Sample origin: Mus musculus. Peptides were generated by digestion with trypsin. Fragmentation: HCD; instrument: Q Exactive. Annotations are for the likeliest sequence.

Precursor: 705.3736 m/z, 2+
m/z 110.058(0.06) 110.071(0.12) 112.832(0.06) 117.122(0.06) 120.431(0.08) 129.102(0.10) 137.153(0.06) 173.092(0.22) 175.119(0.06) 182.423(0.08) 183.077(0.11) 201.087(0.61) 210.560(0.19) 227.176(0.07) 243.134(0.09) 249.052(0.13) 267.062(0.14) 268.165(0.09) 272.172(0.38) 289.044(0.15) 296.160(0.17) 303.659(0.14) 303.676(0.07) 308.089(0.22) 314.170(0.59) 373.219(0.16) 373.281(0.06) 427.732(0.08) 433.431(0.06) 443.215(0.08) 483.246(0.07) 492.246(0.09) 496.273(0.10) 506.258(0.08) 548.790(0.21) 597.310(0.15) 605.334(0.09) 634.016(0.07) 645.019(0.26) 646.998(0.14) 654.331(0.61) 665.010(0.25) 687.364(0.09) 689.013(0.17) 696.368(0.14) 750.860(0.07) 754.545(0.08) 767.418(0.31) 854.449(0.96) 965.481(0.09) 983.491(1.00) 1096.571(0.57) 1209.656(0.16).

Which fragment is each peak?
983.491,y9
854.449,y8
654.331,y6
201.087,b2
314.170,b3
1096.571,y10
272.172,y2
767.418,y7
173.092,a2
548.790,y10^2
296.160,b3-H2O
1209.656,y11
373.219,y3
597.310,y5
696.368,prec-H2O^2
110.071,immonium H
183.077,b2-H2O
605.334,y11^2
965.481,y9-H2O
492.246,y9^2
243.134,int. LE
427.732,y8^2
483.246,y9-H2O^2
227.176,int. LL
175.119,y1

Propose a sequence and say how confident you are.
EALLESLGSHTPR (confidence 99%)

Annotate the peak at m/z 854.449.
Peak m/z 854.449 -> y8: the last 8 residues (SLGSHTPR), charge 1+.

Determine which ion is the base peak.
The peak at m/z 983.491 is the ion y9, which here means the last 9 residues (ESLGSHTPR), charge 1+.

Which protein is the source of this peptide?
Serine/threonine-protein kinase LMTK2 (Lmtk2, Q3TYD6), residues 976 to 988.